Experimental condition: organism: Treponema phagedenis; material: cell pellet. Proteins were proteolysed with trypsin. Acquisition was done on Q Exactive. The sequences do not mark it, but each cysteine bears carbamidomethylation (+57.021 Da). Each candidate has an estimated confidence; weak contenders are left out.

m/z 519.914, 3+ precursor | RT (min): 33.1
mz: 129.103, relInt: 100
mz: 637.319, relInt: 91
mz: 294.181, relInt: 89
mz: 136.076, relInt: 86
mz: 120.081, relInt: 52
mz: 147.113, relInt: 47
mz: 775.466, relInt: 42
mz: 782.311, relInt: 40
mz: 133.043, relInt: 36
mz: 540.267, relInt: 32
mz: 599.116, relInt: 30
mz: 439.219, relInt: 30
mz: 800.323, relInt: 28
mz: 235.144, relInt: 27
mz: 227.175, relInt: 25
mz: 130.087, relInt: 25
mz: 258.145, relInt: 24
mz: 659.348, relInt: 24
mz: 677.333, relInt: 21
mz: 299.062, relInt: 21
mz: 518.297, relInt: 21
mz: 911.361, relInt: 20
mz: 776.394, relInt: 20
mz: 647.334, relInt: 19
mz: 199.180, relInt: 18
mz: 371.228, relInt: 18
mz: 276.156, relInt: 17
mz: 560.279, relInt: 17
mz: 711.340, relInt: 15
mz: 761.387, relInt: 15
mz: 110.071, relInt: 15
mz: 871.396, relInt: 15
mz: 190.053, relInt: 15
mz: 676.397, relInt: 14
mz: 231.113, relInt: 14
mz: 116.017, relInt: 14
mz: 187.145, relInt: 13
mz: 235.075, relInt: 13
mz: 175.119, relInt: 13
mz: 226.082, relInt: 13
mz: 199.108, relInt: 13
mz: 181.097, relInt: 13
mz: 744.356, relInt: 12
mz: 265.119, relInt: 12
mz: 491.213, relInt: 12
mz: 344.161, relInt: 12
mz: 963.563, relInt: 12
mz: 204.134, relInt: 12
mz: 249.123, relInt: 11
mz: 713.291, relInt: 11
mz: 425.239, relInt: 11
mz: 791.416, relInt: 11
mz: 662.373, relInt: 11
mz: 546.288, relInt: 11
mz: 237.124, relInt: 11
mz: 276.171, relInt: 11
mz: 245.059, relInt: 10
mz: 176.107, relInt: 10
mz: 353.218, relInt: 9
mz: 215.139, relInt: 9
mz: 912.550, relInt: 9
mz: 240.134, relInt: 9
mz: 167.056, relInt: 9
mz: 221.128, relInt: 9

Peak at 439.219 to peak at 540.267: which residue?
A gap of 101.048 fits threonine (T), residue mass 101.048.

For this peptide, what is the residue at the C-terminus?
Lysine, written K.

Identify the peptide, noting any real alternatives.
KIEFENCPTYEK
Probability correct: 0.99

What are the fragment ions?
120.081 -> F immonium, 129.103 -> y1-H2O, 130.087 -> y1-NH3, 133.043 -> C(cam) immonium, 136.076 -> Y immonium, 147.113 -> y1, 258.145 -> y2-H2O, 276.156 -> y2, 353.218 -> b3-H2O, 371.228 -> b3, 439.219 -> y3, 491.213 -> int PTYE, 518.297 -> b4, 540.267 -> y4, 637.319 -> y5, 647.334 -> b5, 744.356 -> b6-NH3, 761.387 -> b6